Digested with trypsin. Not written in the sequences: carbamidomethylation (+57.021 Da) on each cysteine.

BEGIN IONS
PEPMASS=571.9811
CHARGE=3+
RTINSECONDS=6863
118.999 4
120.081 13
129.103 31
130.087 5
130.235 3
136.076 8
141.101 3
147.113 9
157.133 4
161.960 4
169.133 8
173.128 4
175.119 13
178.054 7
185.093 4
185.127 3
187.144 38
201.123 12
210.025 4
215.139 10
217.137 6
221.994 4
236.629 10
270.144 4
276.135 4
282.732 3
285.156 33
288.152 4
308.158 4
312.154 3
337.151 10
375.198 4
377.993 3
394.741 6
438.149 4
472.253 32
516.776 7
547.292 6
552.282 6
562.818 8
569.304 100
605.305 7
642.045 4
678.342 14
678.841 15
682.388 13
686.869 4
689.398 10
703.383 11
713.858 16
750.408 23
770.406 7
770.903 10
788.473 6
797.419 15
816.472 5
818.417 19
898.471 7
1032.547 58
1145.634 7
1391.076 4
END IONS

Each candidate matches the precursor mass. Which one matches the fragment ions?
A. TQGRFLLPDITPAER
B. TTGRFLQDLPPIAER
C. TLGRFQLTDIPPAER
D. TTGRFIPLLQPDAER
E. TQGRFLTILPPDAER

(C)
b and y ions matched: 9 for A, 6 for B, 17 for C, 3 for D and 6 for E.

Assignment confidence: 0.99
Ions assigned:
175.119	y1
375.198	y3
472.253	y4
236.629	y4²⁺
569.304	y5
285.156	y5²⁺
682.388	y6
797.419	y7
898.471	y8
750.408	y13²⁺
215.139	b2
703.383	b6
816.472	b7
1032.547	b9
516.776	b9²⁺
1145.634	b10
770.406	b14²⁺
552.282	y5-NH3
187.144	a2
788.473	a7
276.135	int FQ
120.081	immonium F
770.903	b14²⁺ iso1